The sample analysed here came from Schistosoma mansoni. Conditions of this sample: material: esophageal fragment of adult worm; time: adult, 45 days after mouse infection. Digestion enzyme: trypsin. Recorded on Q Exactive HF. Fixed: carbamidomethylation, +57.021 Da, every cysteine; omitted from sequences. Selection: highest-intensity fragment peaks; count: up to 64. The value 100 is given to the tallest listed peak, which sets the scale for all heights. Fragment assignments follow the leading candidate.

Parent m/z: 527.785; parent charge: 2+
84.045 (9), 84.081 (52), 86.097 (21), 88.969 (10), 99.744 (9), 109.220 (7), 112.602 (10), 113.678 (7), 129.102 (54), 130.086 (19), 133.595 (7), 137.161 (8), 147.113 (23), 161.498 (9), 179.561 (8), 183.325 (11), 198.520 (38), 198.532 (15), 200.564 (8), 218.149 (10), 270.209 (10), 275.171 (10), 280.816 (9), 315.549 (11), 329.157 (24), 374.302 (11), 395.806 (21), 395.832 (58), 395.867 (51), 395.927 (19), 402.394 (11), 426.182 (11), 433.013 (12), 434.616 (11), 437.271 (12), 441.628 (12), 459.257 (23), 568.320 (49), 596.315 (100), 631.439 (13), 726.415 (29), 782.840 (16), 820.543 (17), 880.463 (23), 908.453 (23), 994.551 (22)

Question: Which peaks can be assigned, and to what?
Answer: 147.113: y1 +K | 218.149: y2 +A | 275.171: y3 +G | 459.257: y5 +PS | 726.415: y8 +PGI | 329.157: b3 +GRD | 596.315: b6 +PGI | 908.453: b10 | 129.102: y1-H2O | 130.086: y1-NH3 | 568.320: a6 | 880.463: a10 | 84.081: immonium K-NH3 | 86.097: immonium L/I

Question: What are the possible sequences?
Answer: {"GRDPGIPSGAK": 0.99}

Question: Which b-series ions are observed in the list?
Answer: b3, b6 and b10.